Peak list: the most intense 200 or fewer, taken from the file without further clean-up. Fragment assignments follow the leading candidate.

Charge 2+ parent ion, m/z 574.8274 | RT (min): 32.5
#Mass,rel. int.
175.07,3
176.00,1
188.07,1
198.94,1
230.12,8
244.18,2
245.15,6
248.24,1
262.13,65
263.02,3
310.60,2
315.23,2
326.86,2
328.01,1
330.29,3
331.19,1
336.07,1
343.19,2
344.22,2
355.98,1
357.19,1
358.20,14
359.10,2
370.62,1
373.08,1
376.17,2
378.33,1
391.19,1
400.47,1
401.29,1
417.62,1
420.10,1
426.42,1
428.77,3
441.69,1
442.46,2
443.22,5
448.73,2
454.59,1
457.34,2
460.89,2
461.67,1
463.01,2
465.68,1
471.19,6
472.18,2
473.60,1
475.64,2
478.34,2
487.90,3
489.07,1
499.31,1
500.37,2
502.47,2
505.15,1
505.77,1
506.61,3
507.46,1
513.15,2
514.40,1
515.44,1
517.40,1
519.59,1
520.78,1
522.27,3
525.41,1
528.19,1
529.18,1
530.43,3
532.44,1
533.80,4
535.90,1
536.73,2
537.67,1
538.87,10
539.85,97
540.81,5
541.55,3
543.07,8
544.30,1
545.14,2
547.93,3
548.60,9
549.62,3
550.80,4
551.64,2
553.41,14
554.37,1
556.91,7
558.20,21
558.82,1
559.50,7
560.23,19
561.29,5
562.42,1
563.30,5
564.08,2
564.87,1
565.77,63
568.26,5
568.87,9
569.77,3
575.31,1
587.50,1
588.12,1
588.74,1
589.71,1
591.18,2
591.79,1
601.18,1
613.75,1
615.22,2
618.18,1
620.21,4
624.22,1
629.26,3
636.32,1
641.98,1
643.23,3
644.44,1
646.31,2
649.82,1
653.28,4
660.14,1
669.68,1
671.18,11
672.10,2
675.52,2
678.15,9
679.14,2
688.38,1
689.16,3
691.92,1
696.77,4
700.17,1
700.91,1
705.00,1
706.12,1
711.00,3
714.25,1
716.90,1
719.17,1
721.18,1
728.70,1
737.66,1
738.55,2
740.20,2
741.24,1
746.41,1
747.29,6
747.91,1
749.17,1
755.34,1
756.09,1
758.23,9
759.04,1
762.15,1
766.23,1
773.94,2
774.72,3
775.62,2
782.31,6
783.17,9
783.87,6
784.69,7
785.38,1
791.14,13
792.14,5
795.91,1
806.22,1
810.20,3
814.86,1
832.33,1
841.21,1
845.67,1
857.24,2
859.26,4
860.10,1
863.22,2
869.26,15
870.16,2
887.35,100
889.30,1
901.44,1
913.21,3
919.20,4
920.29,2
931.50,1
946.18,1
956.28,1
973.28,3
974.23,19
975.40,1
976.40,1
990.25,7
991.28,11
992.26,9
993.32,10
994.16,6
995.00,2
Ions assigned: 175.07 (y1+ +R), 262.13 (y2+ +S), 678.15 (y6+), 791.14 (y7+ +L), 358.20 (b1+ +[+229.1629]-Q), 471.19 (b2+ +L), 558.20 (b3+ +S), 671.18 (b4+ +L), 758.23 (b5+ +S), 887.35 (b6+ +E), 974.23 (b7+ +S), 653.28 (b4-H2O+), 869.26 (b6-H2O+), 443.22 (a2+), 565.77 (precursor-H2O++), 359.10 (b1+ M+1), 472.18 (b2+ M+1), 672.10 (b4+ M+1), 679.14 (y6+ M+1), 759.04 (b5+ M+1), 792.14 (y7+ M+1), 975.40 (b7+ M+1)
Possible peptides: {"[+229.1629]-QLSLSESR": "99%"}
Modified residues: a TMT 6/10/11-plex tag on the N-terminus | Calculated monoisotopic mass: 1147.6400 Da | Mass error: +0.2 ppm | Share of listed intensity explained: 42% | Species: Mus musculus | Observed mass: 1147.640 Da | Order taken from the database: none

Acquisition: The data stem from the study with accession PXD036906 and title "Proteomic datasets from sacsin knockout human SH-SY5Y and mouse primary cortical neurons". Derived from Mus musculus. enzyme=trypsin. Frag. method: CID. Low-resolution MS/MS; allow 0.5 m/z on fragment masses.